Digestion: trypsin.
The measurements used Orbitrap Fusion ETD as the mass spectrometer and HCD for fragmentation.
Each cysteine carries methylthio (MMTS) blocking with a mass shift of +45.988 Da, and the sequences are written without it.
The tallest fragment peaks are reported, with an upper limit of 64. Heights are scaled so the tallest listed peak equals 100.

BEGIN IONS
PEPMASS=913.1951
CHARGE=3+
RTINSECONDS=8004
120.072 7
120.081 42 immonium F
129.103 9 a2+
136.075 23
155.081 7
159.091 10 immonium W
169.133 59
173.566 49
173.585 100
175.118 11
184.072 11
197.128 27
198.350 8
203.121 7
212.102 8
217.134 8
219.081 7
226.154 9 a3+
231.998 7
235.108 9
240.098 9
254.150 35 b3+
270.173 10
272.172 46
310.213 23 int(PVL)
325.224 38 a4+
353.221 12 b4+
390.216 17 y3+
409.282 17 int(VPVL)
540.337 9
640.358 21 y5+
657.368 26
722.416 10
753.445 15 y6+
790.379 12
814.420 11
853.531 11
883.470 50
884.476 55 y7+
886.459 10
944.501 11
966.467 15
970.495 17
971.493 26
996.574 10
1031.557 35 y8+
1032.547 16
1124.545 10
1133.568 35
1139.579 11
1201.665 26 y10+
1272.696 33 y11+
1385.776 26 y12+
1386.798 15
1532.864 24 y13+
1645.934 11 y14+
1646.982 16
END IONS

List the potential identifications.
VGPVPVLVMSLLFIAAVFMLHIWGK
Estimated confidence: 0.99

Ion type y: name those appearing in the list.
y3, y5, y6, y7, y8, y10, y11, y12, y13 and y14.

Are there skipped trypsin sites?
It has none.

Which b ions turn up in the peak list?
b3 and b4.

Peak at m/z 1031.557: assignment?
m/z 1031.557: y8+, the last 8 residues (FMLHIWGK), charge 1+.